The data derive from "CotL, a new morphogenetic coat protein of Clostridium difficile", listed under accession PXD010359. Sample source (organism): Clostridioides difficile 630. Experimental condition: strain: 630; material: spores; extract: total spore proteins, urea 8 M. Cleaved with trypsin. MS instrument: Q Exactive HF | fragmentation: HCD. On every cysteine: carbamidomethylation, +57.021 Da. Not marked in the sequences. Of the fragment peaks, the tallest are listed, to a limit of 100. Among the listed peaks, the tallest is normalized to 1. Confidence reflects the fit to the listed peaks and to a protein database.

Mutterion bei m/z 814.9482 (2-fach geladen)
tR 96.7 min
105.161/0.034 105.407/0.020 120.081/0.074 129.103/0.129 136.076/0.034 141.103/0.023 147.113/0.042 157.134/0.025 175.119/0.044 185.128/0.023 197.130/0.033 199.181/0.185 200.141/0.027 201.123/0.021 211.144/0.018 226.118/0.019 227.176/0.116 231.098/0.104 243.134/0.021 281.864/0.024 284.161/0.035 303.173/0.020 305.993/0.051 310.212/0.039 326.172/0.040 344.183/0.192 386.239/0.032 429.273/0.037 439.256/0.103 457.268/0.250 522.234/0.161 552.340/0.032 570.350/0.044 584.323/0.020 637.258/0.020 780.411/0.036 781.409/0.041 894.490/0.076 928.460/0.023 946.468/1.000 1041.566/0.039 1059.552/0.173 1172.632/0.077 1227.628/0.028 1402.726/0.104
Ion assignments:
175.119	y1
197.130	int PV
199.181	a2
211.144	int IP
227.176	b2
231.098	int TE
243.134	int EL
310.212	b3-H2O
326.172	int ITE-H2O
344.183	int ITE
429.273	a4
439.256	b4-H2O
457.268	b4
522.234	y4
552.340	b5-H2O
570.350	b5
637.258	y5
928.460	y8-H2O
946.468	y8
1059.552	y9
1172.632	y10
1402.726	y12
Top hit: IITELIPVIDSMER - confident, 99%
Modified residues: none | Calculated mass: 1627.8855 Da | Precursor mass error: -2.2 ppm | Matched intensity: 76% | Precursor neutral mass: 1627.882 Da | Order taken from the database: T3-E4, P7-I9, S11-E13